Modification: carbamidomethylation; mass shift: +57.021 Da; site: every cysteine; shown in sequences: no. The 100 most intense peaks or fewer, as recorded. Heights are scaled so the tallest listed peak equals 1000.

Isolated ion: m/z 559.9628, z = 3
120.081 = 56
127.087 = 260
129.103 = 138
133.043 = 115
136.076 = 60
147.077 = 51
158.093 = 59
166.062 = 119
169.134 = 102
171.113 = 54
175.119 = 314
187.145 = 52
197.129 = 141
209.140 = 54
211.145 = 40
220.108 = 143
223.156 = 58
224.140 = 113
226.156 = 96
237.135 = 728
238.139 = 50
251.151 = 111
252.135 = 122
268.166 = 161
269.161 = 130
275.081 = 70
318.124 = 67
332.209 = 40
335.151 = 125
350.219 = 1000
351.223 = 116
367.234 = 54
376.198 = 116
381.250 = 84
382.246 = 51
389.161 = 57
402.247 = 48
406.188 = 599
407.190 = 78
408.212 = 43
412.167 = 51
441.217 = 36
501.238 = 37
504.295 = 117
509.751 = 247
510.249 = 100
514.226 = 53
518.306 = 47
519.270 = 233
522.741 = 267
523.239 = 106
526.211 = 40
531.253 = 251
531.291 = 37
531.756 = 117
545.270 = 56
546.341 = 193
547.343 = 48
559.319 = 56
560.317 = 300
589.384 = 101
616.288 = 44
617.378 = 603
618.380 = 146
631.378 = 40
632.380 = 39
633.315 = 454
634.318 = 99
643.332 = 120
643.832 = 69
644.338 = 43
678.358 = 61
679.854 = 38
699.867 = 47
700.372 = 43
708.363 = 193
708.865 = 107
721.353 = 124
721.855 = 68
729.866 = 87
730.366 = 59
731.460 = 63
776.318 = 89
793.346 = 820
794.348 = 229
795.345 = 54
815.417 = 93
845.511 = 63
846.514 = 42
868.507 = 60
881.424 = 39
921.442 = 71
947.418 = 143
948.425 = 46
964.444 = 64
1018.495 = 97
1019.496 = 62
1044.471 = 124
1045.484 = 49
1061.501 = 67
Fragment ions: b3 (350.22), y6 (793.35), b2 (237.14), b6 (617.38), y3 (406.19), y5 (633.32), y1 (175.12), y8-17^2+ (522.74), y8^2+ (531.25), y4 (519.27), y6 isotope (794.35), b5 (546.34), internal-PVA (268.17), b6 isotope (618.38), y7-17 (947.42), internal-PV (197.13), internal-PK(carb) (269.16), y2 (335.15), y8-17 (1044.47), y8^2+ isotope (531.76), b3 isotope (351.22), imm C(cam) (133.04), b4^2+ (224.14), internal-HL (251.15), y8-17^2+ isotope (523.24), internal-PV-28 (169.13), a6 (589.38), y5 isotope (634.32), y6-17 (776.32), internal-LPVA (381.25), y3 isotope (407.19), internal-CN (275.08), y8 (1061.50), y2-17 (318.12), y7 (964.44), b8-17 (868.51), y1-17 (158.09), internal-HL-28 (223.16), y3-17 (389.16), y6 2nd isotope (795.35), internal-VA (171.11), a2 (209.14), b2 isotope (238.14), b5 isotope (547.34), y7-17 isotope (948.43), y5-17 (616.29), internal-LP (211.15), b3-18 (332.21)
Potential peptides: {"VHLPVAPK(carb)CNIACR": 0.90}
Molecular formula: C71H120N24O19S2
Precursor error: +3.7 ppm
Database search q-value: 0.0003

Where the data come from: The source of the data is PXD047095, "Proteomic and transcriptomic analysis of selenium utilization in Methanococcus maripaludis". This sample is of Methanococcus maripaludis origin. Sample conditions: strain: JJ (DSM 2067); genome: CP026606; material: cells; medium: McSe medium. enzyme=trypsin. The instrument was Q Exactive, and the fragmentation method was HCD.